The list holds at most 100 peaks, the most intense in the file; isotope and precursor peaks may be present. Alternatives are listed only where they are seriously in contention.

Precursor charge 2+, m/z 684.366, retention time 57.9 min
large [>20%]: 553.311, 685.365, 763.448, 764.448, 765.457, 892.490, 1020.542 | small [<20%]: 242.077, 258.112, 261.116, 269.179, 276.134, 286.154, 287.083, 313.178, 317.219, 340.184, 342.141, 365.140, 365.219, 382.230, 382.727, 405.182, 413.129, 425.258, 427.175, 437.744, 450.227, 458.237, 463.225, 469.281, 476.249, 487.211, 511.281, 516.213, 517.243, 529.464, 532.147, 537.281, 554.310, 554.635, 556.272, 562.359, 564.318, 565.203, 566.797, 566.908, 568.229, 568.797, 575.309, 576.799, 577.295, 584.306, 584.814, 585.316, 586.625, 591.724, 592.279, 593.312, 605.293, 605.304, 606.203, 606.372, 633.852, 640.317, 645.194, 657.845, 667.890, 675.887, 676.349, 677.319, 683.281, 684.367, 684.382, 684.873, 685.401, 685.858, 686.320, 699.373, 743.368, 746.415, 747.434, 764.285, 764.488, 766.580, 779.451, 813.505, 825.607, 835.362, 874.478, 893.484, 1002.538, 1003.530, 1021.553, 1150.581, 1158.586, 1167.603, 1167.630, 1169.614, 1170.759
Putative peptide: TVFQEPIQLHR
P(correct): 99%
Monoisotopic mass: 1366.7357 Da
Backbone bonds with an ion: 7 of 10
Observed mass: 1366.717 Da
Termini: one end was not made by the enzyme
Assignments: internal-FQ (276.134), internal-EPI (340.184), y6++ (382.230), y3 (425.258), y7-H2O++ (437.744), b4-H2O (458.237), b4 (476.249), y4 (553.311), y4 isotope (554.310), y9-H2O++ (575.309), a5 (577.295), y9++ (584.306), b5 (605.293), y10++ (633.852), precursor++ (684.367), precursor++ isotope (684.873), y6-NH3 (746.415), y6 (763.448), y6 isotope (764.448), y6 2nd isotope (765.457), y7-H2O (874.478), y7 (892.490), y8-H2O (1002.538), y8 (1020.542), y8 isotope (1021.553), y9-NH3 (1150.581), y9 (1167.630)

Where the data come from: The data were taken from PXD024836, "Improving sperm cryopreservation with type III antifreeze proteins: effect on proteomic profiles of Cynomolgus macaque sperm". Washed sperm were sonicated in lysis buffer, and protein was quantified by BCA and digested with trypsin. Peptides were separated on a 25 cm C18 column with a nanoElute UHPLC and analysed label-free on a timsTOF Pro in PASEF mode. Experimental condition: organism: Macaca fascicularis; material: sperm. The proteins underwent trypsin digestion. Acquired on timsTOF Pro.